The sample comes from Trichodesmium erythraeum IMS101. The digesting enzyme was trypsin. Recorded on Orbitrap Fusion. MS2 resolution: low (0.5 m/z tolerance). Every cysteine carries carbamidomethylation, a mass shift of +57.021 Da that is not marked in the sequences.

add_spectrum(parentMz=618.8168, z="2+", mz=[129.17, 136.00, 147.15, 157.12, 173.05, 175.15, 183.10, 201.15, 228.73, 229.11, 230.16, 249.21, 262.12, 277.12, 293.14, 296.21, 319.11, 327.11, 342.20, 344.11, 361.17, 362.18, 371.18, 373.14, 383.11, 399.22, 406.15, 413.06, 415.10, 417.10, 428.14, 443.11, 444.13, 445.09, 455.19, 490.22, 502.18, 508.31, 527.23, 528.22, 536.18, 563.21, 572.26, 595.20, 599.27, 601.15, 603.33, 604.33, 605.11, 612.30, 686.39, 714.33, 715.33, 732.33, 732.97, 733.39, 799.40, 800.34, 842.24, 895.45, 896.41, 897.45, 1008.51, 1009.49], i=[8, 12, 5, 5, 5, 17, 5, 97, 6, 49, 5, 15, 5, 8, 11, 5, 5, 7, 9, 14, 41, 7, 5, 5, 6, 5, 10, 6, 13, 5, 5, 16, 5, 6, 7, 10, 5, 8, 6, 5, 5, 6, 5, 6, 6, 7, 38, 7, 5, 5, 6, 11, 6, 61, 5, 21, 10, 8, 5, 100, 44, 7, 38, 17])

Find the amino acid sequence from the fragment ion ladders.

Neutral mass 1235.619 Da (precursor m/z 618.8168, 2+).

We read the y series from the C-terminus, starting from water plus a proton (19.018):
y1 175.15: +156.13 = R
y2 361.17: +186.02 = W
y3 490.22: +129.05 = E
y4 603.33: +113.11 = L/I
y5 732.33: +129.00 = E
y6 895.45: +163.12 = Y
y7 1008.51: +113.06 = L/I
Gap between the last y ion and the whole peptide (MH+): 228.12 = maybe D + L/I, or E + V, or M + P, or N + N; order not shown

b series, N-terminal end first, starting from the mass of a proton (1.007):
b2 229.11: +228.10 = maybe D + L/I, or E + V, or M + P, or N + N; order not shown
b3 342.20: +113.09 = L/I

The steps fix [228.10]LYELEWR, where a mass stands for residues that they leave open. L stands for leucine or isoleucine, which have the same mass.

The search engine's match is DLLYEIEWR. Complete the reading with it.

DL weighs 228.111, for the gap of 228.10.
The peptide's calculated mass is 1235.619 Da.

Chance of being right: 0.99
Identified fragments:
175.15 y1
361.17 y2
490.22 y3
603.33 y4
732.33 y5
895.45 y6
1008.51 y7
229.11 b2
342.20 b3
157.12 y1-H2O
344.11 y2-NH3
293.14 y4-H2O++
714.33 y5-H2O
201.15 a2
136.00 immonium Y
362.18 y2 iso1
604.33 y4 iso1
896.41 y6 iso1
1009.49 y7 iso1